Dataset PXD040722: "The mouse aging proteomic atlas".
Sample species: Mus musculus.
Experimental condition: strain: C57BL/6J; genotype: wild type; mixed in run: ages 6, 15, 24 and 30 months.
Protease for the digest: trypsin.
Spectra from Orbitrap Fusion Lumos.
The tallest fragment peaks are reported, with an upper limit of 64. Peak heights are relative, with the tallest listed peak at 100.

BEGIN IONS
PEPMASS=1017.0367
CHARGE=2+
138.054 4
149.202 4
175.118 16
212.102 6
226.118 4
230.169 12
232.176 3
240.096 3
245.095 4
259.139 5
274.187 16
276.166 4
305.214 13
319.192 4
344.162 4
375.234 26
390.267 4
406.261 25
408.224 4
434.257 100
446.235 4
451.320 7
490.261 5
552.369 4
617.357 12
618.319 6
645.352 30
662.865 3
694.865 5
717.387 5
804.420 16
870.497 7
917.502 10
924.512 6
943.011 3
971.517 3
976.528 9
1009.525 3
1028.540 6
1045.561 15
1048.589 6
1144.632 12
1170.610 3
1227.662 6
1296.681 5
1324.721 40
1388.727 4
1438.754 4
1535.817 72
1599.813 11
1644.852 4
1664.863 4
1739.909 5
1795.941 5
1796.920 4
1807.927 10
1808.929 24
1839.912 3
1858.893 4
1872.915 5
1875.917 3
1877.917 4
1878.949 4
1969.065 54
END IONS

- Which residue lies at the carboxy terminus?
  Arginine (R)

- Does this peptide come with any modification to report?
  Yes. On the peptide: a TMTpro tag on the N-terminus and oxidation on M5.

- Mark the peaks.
  - y_1, 175.118
- y_2, 276.166
- y_3, 375.234
- y_4, 490.261
- y_5, 618.319
- y_6, 717.387
- y_7, 804.420
- y_8, 917.502
- y_9, 1045.561
- y_10, 1144.632
- y_12, 1388.727
- y_12++, 694.865
- y_14, 1599.813
- b_1, 434.257
- b_3, 645.352
- y_2-NH3, 259.139
- y_9-NH3, 1028.540
- y_11-CH4SO, 1227.662
- y_12-CH4SO, 1324.721
- y_12-CH4SO++, 662.865
- y_13-CH4SO, 1438.754
- y_14-CH4SO, 1535.817
- b_6-CH4SO, 924.512
- a_1, 406.261
- a_3, 617.357
- internal PN, 212.102
- internal PM[Oxidation], 245.095
- internal PM[Oxidation]V, 344.162
- cleaved tag, 305.214

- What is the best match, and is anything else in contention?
  [TMTpro]-EPNPM[Oxidation]VQLSVQDVTR
Est. probability: 0.99

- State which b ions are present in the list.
  b1 and b3.

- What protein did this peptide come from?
  Extended synaptotagmin-1 (Esyt1, Q3U7R1), residues 488 to 502.